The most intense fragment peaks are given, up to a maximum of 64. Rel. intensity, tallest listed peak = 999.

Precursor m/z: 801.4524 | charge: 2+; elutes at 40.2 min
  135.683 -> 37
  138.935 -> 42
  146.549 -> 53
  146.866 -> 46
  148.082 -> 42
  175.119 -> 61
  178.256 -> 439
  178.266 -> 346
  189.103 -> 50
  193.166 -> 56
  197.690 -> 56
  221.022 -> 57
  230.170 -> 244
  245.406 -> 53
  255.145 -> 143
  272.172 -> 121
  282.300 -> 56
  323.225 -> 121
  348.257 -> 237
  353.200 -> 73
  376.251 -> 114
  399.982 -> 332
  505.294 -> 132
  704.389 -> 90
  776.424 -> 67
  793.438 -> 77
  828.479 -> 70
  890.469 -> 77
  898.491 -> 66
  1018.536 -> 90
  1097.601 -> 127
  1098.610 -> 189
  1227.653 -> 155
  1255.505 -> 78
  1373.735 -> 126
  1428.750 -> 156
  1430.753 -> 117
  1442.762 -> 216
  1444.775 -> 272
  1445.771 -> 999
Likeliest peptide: (tmtpro)-AEAQANQISLPR (prob. 90%)
Chemical formula: C62[13C]7H117N19[15N]2O22
Error: +2.8 ppm
Protein match: COMM domain-containing protein 9 (Commd9, Q8K2Q0)
Protein positions: 111-122
Peak assignments: 175.119 = y1; 272.172 = y2; 1097.601 = y10; 376.251 = b1; 505.294 = b2; 704.389 = b4; 255.145 = y2-NH3; 348.257 = a1

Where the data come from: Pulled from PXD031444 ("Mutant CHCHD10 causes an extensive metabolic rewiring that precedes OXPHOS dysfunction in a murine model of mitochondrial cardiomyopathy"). The sample was taken from Mus musculus. Conditions of this sample: material: heart. Proteolytic enzyme: trypsin. Peptides were fragmented with HCD and the spectra were recorded on Orbitrap Fusion Lumos.